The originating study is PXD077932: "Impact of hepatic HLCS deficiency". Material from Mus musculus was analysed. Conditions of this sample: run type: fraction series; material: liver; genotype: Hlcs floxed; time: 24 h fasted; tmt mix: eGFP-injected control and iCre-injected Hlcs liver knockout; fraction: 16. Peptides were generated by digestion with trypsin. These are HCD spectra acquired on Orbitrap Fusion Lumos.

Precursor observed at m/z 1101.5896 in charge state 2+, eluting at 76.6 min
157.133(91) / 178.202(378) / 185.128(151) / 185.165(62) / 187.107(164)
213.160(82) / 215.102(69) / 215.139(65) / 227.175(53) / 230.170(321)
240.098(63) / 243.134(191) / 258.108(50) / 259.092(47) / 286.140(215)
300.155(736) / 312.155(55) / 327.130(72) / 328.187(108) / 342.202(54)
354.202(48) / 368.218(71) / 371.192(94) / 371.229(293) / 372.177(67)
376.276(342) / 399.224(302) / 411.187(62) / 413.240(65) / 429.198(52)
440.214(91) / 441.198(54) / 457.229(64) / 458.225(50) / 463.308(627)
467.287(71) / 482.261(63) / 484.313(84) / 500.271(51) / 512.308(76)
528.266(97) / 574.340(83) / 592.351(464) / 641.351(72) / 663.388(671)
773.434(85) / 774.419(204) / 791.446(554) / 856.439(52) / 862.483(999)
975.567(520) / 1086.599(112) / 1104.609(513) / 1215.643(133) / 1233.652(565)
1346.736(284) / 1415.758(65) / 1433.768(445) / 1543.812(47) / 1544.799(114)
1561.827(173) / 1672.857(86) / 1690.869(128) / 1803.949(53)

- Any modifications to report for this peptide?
  Yes; a TMT 6/10/11-plex tag on K18.

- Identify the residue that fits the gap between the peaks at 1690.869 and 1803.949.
  Subtraction gives 113.080, which matches the residue mass of leucine or isoleucine (L/I) (113.084).

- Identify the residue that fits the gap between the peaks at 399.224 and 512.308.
  Subtraction gives 113.084, which matches the residue mass of leucine or isoleucine (L/I) (113.084).

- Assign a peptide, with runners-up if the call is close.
  LADVLEQSLEELAQAESK[TMT6plex], probability 99%

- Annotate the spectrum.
  157.133 a2; 185.128 b2; 185.165 internal VL-CO; 187.107 internal DV-CO; 213.160 internal VL; 215.102 internal DV; 215.139 internal LE-CO; 230.170 intact tag; 240.098 internal EQ-H2O; 243.134 internal LE; 258.108 internal EQ; 259.092 internal EE; 286.140 internal ADV; 300.155 b3; 328.187 internal DVL; 342.202 internal VLE; 371.192 internal LEQ; 371.229 a4; 372.177 internal LEE; 376.276 y1; 399.224 b4; 457.229 internal DVLE; 458.225 internal LEQS; 463.308 y2; 484.313 a5; 512.308 b5; 574.340 y3-H2O; 592.351 y3; 641.351 b6; 663.388 y4; 773.434 y5-H2O; 774.419 y5-NH3; 791.446 y5; 856.439 b8; 862.483 y6; 975.567 y7; 1086.599 y8-H2O; 1104.609 y8; 1215.643 y9-H2O; 1233.652 y9; 1346.736 y10; 1415.758 y11-H2O; 1433.768 y11; 1543.812 y12-H2O; 1544.799 y12-NH3; 1561.827 y12; 1672.857 y13-H2O; 1690.869 y13; 1803.949 y14

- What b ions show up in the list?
  b2, b3, b4, b5, b6 and b8.